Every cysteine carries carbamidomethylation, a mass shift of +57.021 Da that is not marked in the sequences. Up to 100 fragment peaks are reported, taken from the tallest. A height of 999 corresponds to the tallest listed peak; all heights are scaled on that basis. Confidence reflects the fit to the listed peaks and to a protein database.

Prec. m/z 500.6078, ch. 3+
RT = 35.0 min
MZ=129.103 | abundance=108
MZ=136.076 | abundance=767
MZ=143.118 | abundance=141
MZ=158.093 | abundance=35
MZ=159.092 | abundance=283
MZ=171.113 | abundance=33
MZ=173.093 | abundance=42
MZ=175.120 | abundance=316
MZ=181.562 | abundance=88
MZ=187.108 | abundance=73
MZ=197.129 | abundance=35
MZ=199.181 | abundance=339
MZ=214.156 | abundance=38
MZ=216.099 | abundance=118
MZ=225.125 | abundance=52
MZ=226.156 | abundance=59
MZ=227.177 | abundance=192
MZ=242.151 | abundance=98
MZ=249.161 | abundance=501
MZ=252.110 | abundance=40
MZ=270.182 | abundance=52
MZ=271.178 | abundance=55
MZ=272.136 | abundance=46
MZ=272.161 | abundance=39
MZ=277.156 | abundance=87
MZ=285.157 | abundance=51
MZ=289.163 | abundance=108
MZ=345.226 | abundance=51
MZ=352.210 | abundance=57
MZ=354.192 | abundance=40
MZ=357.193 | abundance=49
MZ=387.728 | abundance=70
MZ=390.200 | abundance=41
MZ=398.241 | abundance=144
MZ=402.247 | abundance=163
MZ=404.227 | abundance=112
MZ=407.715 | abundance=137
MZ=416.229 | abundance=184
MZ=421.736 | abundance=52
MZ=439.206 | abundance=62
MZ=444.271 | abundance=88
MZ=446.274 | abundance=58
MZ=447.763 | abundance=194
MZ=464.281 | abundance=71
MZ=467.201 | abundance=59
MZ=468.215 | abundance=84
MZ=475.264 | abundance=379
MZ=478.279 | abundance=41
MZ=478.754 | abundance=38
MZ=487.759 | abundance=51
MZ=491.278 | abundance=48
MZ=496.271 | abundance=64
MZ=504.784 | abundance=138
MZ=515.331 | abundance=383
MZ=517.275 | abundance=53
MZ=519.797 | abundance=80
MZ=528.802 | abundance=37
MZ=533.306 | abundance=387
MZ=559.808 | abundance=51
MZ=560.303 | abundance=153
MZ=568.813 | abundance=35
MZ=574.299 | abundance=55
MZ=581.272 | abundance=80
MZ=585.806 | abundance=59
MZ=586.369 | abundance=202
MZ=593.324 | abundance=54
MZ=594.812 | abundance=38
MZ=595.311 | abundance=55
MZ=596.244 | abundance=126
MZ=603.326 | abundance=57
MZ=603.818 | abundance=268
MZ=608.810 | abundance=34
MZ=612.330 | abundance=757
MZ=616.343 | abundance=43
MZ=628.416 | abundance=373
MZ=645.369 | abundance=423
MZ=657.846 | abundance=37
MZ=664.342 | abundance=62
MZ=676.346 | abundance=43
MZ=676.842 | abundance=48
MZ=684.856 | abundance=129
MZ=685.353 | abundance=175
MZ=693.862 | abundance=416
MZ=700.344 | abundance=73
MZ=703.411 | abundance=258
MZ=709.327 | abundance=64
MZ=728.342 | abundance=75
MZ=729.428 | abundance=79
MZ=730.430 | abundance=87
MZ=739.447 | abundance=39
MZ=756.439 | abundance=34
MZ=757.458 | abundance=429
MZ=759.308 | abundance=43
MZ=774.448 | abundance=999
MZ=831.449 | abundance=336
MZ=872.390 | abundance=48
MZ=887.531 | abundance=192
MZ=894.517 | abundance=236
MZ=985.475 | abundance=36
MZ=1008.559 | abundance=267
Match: LYSQNHEILLNR
Assignment confidence: firm, 99%
Mods: none; Formula: C66H106N20O20; Precursor mass error: +8.2 ppm; Explained intensity: 49%; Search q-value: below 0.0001; Protein's organism: Saccharomyces cerevisiae; Precursor neutral mass: 1498.802 Da
Assignments: {"136.08": "immonium Y", "158.09": "y1-NH3", "175.12": "y1", "199.18": "internal-IL-CO", "216.10": "internal-SQ", "227.18": "internal-IL", "249.16": "a2", "252.11": "internal-NH", "272.14": "y2-NH3", "277.16": "b2", "289.16": "y2", "402.25": "y3", "447.76": "y7(2+)", "467.20": "internal-SQNH", "496.27": "y8-NH3(2+)", "504.78": "y8(2+)", "515.33": "y4", "559.81": "y9-H2O(2+)", "560.30": "y9-NH3(2+)", "568.81": "y9(2+)", "603.33": "y10-H2O(2+)", "603.82": "y10-NH3(2+)", "612.33": "y10(2+)", "628.42": "y5", "684.86": "y11-H2O(2+)", "685.35": "y11-NH3(2+)", "693.86": "y11(2+)", "739.45": "y6-H2O", "757.46": "y6", "872.39": "b7", "894.52": "y7", "985.48": "b8", "1008.56": "y8"}

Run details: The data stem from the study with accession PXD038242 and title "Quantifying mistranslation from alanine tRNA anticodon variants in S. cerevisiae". The sample is from Saccharomyces cerevisiae. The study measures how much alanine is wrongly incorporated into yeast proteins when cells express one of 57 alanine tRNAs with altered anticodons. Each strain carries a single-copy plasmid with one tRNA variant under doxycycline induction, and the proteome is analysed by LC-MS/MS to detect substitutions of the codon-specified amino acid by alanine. Sample details: material: cells; medium: medium lacking leucine and uracil. Digestion protease: trypsin. Mass spectrometer Orbitrap Eclipse, fragmentation HCD.